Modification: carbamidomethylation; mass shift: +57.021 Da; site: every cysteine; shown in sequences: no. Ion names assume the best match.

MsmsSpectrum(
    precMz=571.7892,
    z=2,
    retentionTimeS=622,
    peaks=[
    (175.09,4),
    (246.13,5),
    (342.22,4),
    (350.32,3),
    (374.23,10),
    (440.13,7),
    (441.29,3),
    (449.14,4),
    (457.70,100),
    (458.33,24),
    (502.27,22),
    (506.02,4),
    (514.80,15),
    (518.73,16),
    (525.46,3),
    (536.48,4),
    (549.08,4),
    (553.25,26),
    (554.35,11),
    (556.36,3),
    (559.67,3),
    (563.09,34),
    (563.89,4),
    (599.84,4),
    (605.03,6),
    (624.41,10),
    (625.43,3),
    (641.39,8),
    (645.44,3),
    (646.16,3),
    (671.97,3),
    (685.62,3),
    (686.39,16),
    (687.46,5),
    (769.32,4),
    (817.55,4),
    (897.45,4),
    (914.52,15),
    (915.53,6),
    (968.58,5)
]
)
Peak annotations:
y1 +R: 175.09
y2 +A: 246.13
y3 +Q: 374.23
y4 +Q: 502.27
y6 +LA: 686.39
y7 +M: 817.55
y8 +P: 914.52
y8^2: 457.70
y9^2 +N: 514.80
b7: 641.39
b8 +Q: 769.32
b10 +QA: 968.58
y5-NH3: 556.36
b5-NH3: 440.13
b6-NH3: 553.25
b7-NH3: 624.41
p-H2O^2: 563.09
b6-NH3 13C: 554.35
b7-NH3 13C: 625.43
y6 13C: 687.46
y8 13C: 915.53
Assignment: GGNPMLAQQAR
How sure: confident
Mods: none
Chemical formula: C46H79N17O15S
Calculated monoisotopic mass: 1141.5662 Da
Backbone bonds with an ion: 8 of 10
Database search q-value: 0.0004
Protein's organism: Trypanosoma brucei
Neutral mass: 1141.564 Da

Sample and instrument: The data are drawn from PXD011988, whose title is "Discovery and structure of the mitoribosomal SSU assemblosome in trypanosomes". The biological material was derived from Trypanosoma brucei brucei TREU927. Recorded for this sample: strain: TREU927; material: affinity-purified mitoribosomal small subunit assembly intermediate. The protein sample was treated with trypsin for digestion. Data acquired on LTQ Orbitrap Elite. Fragment tolerance: 0.5 m/z.